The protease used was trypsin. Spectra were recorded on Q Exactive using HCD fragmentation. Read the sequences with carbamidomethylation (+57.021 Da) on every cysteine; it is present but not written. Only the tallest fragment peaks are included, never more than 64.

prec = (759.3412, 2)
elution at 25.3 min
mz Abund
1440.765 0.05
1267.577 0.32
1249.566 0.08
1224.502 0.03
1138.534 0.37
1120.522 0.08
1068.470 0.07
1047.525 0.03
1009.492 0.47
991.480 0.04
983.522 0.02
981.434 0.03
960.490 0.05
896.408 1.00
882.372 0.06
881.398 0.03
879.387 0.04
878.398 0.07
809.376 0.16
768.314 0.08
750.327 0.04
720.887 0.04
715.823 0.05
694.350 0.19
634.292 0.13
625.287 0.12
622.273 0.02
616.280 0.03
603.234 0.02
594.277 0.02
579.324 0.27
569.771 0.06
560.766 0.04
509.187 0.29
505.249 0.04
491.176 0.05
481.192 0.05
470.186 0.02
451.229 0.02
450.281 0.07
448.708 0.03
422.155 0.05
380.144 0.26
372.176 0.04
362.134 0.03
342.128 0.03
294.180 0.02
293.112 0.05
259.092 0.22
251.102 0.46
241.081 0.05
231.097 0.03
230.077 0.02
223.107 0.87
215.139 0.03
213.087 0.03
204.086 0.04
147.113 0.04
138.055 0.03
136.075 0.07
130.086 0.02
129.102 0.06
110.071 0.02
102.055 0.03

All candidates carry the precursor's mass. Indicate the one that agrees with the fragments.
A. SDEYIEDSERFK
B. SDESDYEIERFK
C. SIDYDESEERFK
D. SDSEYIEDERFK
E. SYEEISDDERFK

SYEEISDDERFK (E). Matched b and y ions per candidate: 6 for A, 6 for B, 6 for C, 7 for D and 20 for E.

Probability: 0.99
Identified fragments: imm. E (102.06), y1-H2O (129.10), y1-NH3 (130.09), imm. Y (136.08), y1 (147.11), a2 (223.11), internal EE-CO (231.10), internal EE-H2O (241.08), b2 (251.10), internal EE (259.09), internal YE (293.11), y2 (294.18), b3-H2O (362.13), internal EEI (372.18), b3 (380.14), internal YEE (422.16), y7^2+ (448.71), y3 (450.28), a4 (481.19), b4-H2O (491.18), y8^2+ (505.25), b4 (509.19), y9-H2O^2+ (560.77), y9^2+ (569.77), y4 (579.32), a5 (594.28), b5 (622.27), y10-H2O^2+ (625.29), y10^2+ (634.29), y5 (694.35), y11^2+ (715.82), precursor-H2O^2+ (750.33), y6 (809.38), y7-H2O (878.40), y7-NH3 (879.39), y7 (896.41), y8-H2O (991.48), y8 (1009.49), y9-H2O (1120.52), y9 (1138.53), b10 (1224.50), y10-H2O (1249.57), y10 (1267.58)